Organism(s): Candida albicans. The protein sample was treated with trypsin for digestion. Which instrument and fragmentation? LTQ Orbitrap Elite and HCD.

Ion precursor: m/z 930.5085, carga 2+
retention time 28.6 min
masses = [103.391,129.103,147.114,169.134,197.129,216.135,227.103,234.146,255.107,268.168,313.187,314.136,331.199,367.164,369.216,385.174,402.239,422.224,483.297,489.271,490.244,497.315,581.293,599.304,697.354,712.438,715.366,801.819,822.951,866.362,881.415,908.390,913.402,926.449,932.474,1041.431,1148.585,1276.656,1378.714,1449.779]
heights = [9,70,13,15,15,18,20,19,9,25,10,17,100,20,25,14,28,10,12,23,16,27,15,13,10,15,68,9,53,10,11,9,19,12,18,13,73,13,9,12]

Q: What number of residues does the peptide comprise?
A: Its length is 19 residues.

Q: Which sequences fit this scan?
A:
1. SKPVATKPAVTAATDSTSK, probability 0.99

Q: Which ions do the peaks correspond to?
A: [(147.114, "y1"), (234.146, "y2"), (422.224, "y4"), (881.415, "y9"), (1148.585, "y12"), (1276.656, "y13"), (822.951, "y17(2+)"), (216.135, "b2"), (313.187, "b3"), (483.297, "b5"), (712.438, "b7"), (129.103, "y1-H2O"), (268.168, "internal PVA"), (369.216, "internal PVAT")]